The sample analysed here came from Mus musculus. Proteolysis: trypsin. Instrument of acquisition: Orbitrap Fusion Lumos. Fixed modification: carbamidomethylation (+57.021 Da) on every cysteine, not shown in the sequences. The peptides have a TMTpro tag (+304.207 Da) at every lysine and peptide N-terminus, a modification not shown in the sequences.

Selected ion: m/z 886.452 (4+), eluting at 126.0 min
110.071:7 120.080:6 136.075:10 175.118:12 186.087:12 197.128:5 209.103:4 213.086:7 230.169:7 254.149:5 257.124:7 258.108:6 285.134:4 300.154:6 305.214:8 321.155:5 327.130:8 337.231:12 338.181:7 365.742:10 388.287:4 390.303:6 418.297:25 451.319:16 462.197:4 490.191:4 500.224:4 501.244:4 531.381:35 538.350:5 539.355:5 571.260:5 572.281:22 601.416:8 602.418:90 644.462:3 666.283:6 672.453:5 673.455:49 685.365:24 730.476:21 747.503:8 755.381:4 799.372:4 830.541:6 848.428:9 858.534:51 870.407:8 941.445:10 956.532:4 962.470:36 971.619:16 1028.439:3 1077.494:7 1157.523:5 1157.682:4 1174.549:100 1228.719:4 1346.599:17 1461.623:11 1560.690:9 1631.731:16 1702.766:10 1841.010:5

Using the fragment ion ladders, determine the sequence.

Given a precursor m/z of 886.452 and a charge of 4+, the neutral mass equals 3541.779 Da.

y ions: C-terminus first, starting mass water plus a proton (19.018):
y1 175.118: +156.100 = R
y2 338.181: +163.063 = Y
y3 501.244: +163.063 = Y
y4 572.281: +71.037 = A
y5 685.365: +113.084 = L/I
y6 848.428: +163.063 = Y
y7 962.470: +114.042 = N
y8 1077.494: +115.024 = D
y9 1174.549: +97.055 = P
y11 1346.599: +172.050 = maybe D + G; order not shown
y12 1461.623: +115.024 = D
y13 1560.690: +99.067 = V
y14 1631.731: +71.041 = A
y15 1702.766: +71.035 = A
Step from the last y ion to MH+: 1840.02 = an unassigned stretch

The b ladder begins at 1.007 (a proton) and is read from the N-terminus:
b1 418.297: +417.290 = L/I with the terminal +304.21
b2 531.381: +113.084 = L/I
b3 602.418: +71.037 = A
b4 673.455: +71.037 = A
b5 730.476: +57.021 = G
b6 858.534: +128.058 = Q
b7 971.619: +113.085 = L/I
b? 1157.682: +186.063 = maybe W, or A + D, or E + G; order not shown
b? 1228.719: +71.037 = A
b? 1841.010: +612.291 = an unassigned stretch

From these steps alone: LLAAGQL{186.063}A{612.291}AAVD{172.050}PDNYLAYYR. Mass does not tell L from I, so L stands for either.

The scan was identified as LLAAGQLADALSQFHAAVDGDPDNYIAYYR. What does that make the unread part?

186.063: AD, 186.064 by calculation
612.291: LSQFH, 612.302 by calculation
172.050: GD, 172.048 by calculation
The peptide's calculated mass is 3541.780 Da.

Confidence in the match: 99%
Peak annotations: 175.118 (y1 +R) | 338.181 (y2 +Y) | 501.244 (y3 +Y) | 572.281 (y4 +A) | 685.365 (y5 +I) | 848.428 (y6 +Y) | 962.470 (y7 +N) | 1077.494 (y8 +D) | 1174.549 (y9 +P) | 1346.599 (y11 +GD) | 1461.623 (y12 +D) | 1560.690 (y13 +V) | 1631.731 (y14 +A) | 1702.766 (y15 +A) | 418.297 (b1 +L) | 531.381 (b2 +L) | 602.418 (b3 +A) | 673.455 (b4 +A) | 730.476 (b5 +G) | 858.534 (b6 +Q) | 971.619 (b7 +L) | 1157.682 (b9 +AD) | 1228.719 (b10 +A) | 1841.010 (b15) | 956.532 (b16(2+) +A) | 321.155 (y2-NH3) | 1157.523 (y9-NH3) | 390.303 (a1) | 830.541 (a6) | 186.087 (GQ internal) | 209.103 (HA internal) | 213.086 (DP internal) | 257.124 (AGQ internal) | 258.108 (ADA internal) | 285.134 (FH internal) | 300.154 (LAD internal) | 327.130 (PDN internal) | 490.191 (PDNY internal) | 500.224 (SQFH internal) | 110.071 (imm(H)) | 120.080 (imm(F)) | 136.075 (imm(Y)) | 305.214 (intact tag)